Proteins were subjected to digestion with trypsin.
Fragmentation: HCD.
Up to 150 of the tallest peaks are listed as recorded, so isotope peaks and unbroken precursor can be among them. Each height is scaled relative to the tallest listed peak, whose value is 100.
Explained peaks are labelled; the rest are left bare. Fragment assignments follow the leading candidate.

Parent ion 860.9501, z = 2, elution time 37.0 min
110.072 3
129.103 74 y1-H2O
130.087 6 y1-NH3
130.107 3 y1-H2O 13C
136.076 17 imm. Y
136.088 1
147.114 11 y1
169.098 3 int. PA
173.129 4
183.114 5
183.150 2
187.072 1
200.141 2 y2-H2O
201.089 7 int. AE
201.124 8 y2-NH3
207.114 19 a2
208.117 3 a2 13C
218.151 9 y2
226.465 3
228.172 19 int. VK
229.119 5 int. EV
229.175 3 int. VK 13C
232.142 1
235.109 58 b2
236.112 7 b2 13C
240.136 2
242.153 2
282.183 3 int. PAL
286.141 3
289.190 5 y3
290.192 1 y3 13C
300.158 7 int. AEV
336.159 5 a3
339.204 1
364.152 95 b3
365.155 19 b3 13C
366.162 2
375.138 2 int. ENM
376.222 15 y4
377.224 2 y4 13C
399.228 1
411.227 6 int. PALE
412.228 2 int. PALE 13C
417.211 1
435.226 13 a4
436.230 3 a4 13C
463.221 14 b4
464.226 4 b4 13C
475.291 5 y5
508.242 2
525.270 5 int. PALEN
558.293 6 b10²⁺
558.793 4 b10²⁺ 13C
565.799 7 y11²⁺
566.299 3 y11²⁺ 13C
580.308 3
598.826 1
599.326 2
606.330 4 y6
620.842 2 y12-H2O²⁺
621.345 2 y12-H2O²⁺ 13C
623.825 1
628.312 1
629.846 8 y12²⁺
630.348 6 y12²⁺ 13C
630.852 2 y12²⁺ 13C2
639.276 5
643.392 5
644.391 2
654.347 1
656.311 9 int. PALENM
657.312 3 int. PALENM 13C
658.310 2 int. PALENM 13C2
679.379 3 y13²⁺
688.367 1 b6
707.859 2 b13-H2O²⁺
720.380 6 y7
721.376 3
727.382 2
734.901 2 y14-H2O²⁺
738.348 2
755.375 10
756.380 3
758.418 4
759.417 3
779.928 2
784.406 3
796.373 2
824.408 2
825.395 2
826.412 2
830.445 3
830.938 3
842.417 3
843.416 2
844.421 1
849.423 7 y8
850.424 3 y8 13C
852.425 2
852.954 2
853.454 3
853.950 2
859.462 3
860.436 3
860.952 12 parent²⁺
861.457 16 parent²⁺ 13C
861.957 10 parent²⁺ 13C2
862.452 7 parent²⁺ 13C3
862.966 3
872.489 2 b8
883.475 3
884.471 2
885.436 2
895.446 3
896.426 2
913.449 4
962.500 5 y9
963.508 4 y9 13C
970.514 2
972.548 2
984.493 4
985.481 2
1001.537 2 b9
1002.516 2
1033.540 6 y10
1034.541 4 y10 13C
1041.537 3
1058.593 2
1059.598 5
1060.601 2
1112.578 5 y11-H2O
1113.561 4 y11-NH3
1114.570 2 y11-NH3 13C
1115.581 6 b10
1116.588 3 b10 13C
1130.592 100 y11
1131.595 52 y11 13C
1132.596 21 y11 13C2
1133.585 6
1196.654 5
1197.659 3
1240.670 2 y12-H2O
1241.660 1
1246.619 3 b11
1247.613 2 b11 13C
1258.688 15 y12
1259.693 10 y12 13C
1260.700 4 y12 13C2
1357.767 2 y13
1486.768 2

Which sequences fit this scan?
YAEVKPALENMVSAAK (0.99)

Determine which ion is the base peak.
m/z 1130.592 is labelled y11, which refers to the last 11 residues (PALENMVSAAK), charge 1+.

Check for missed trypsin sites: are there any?
None.

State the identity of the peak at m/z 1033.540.
The signal at m/z 1033.540 is annotated y10: the last 10 residues (ALENMVSAAK), charge 1+.

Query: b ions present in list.
b2, b3, b4, b6, b8, b9, b10 and b11.